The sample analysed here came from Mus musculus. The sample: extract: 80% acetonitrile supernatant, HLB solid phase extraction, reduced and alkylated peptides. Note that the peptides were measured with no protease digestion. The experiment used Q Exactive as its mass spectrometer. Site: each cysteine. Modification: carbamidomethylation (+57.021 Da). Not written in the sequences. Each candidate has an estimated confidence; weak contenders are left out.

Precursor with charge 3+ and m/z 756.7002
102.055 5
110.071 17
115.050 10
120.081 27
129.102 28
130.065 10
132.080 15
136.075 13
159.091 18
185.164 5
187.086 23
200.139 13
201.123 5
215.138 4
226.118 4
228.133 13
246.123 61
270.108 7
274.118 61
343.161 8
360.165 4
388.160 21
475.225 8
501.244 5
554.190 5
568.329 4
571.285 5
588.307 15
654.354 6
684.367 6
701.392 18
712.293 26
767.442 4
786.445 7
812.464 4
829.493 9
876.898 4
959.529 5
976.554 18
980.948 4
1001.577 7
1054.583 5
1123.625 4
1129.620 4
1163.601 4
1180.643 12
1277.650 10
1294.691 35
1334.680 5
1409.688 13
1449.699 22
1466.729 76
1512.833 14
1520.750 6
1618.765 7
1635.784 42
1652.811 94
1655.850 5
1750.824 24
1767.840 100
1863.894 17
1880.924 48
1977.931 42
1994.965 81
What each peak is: y_4 475.225 | y_5 +L 588.307 | y_6 +I 701.392 | y_7 +K 829.493 | y_8 +F 976.554 | y_9 +F 1123.625 | y_10 +G 1180.643 | y_11 +N 1294.691 | y_13 +GD 1466.729 | y_14 +W 1652.811 | y_15 +D 1767.840 | y_16 +L 1880.924 | y_17 +N 1994.965 | b_2 +SW 274.118 | b_3 +N 388.160 | b_4 +L 501.244 | y_1-H2O 115.050 | y_5-NH3 571.285 | y_6-NH3 684.367 | y_7-NH3 812.464 | y_8-NH3 959.529 | y_11-NH3 1277.650 | y_13-NH3 1449.699 | y_14-NH3 1635.784 | y_15-NH3 1750.824 | y_16-NH3 1863.894 | y_17-NH3 1977.931 | a_2 246.123 | a_3 360.165 | int NL-CO 200.139 | int NL 228.133 | int NLD 343.161 | imm E 102.055 | imm F 120.081 | imm W 159.091
Putative peptide: SWNLDWGDNGFFKILRGEN, probability 99%
PTMs: none
Molecular formula: C104H146N28O30
Precursor error: +1.2 ppm
Explained intensity: 79%
Backbone bonds with an ion: 13 of 18
Source protein: Cathepsin B (Ctsb, P10605)
Protein's organism: Mus musculus